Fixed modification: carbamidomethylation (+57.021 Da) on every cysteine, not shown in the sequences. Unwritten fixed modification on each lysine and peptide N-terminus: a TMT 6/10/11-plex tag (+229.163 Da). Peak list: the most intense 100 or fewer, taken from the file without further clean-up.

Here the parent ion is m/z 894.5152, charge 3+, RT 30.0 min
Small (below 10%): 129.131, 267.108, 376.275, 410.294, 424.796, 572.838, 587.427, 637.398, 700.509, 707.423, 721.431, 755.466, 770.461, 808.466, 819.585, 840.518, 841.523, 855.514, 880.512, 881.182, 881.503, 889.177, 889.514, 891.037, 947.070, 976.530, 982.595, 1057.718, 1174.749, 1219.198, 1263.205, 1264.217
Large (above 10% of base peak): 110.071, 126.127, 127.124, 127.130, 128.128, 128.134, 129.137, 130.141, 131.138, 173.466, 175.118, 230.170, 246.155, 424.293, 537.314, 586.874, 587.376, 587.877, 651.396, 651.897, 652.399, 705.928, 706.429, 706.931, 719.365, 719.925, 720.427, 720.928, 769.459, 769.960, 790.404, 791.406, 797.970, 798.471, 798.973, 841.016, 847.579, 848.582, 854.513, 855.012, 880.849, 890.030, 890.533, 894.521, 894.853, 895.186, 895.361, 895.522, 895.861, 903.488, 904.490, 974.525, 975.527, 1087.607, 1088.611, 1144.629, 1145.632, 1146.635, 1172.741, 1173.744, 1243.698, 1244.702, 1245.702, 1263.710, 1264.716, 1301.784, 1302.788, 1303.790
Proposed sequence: KLFPIDEHVGIAIAGLTSDAR (almost certain)
Elemental formula: C116[13C]8H203N29[15N]2O34; Calculated monoisotopic mass: 2680.5318 Da; Intensity explained: 77%; Species: Chaetomium thermophilum; Observed mass: 2680.524 Da; Order taken from the database: P4-I5, G15-D19
Peak labels:
- 1144.63: y12
- 719.93: b8(2+)
- 720.43: b8(2+) 13C
- 1145.63: y12 13C
- 651.40: b7(2+)
- 586.87: b6(2+)
- 246.16: y2
- 651.90: b7(2+) 13C
- 974.53: y10
- 798.47: b10(2+) 13C
- 797.97: b10(2+)
- 1301.78: b7
- 587.38: b6(2+) 13C
- 110.07: Imm-H
- 790.40: y8
- 1172.74: b6
- 1243.70: y13
- 975.53: y10 13C
- 903.49: y9
- 1302.79: b7 13C
- 720.93: b8(2+) 13C2
- 847.58: b3
- 769.96: b9(2+) 13C
- 890.53: b12(2+) 13C
- 1244.70: y13 13C
- 769.46: b9(2+)
- 1146.64: y12 13C2
- 1173.74: b6 13C
- 719.37: y7
- 855.01: b11(2+) 13C
- 890.03: b12(2+)
- 894.52: precursor(3+)
- 798.97: b10(2+) 13C2
- 424.29: b3(2+)
- 230.17: tag ion
- 791.41: y8 13C
- 854.51: b11(2+)
- 652.40: b7(2+) 13C2
- 129.14: reporter ion
- 904.49: y9 13C
- 126.13: reporter ion
- 127.13: reporter ion
- 1245.70: y13 13C2
- 587.88: b6(2+) 13C2
- 1087.61: y11
- 131.14: reporter ion
- 128.13: reporter ion
- 130.14: reporter ion
- 128.13: reporter ion
- 1303.79: b7 13C2
- 127.12: reporter ion
- 848.58: b3 13C
- 1088.61: y11 13C
- 175.12: y1
- 855.51: b11(2+) 13C2
- 770.46: b9(2+) 13C2
- 587.43: b1
- 700.51: b2
- 129.13: reporter ion
- 891.04: b12(2+) 13C2
- 819.59: a3
- 424.80: b3(2+) 13C
- 976.53: y10 13C2
- 721.43: b8(2+) 13C3
- 267.11: int. EH
- 1174.75: b6 13C2
- 1057.72: b5

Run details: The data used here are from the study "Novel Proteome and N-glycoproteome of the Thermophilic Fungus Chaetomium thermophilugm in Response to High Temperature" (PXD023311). Organism: Thermochaetoides thermophila. Mycelium ground in liquid nitrogen, phenol extraction, trypsin digestion, TMT-10plex labelling, high-pH reversed-phase fractionation; HILIC glycopeptide enrichment with PNGase F deglycosylation; nanoLC-MS/MS data-dependent acquisition on Orbitrap. Sample details: strain: CGMCC 3.17990; material: mycelium; medium: CCM medium; time: 3 days growth; temperature: 30, 50 and 55 °C mixed in one TMT set; fraction: 18. Digestion was done with trypsin. MS2 spectra: HCD, acquired on Q Exactive Plus.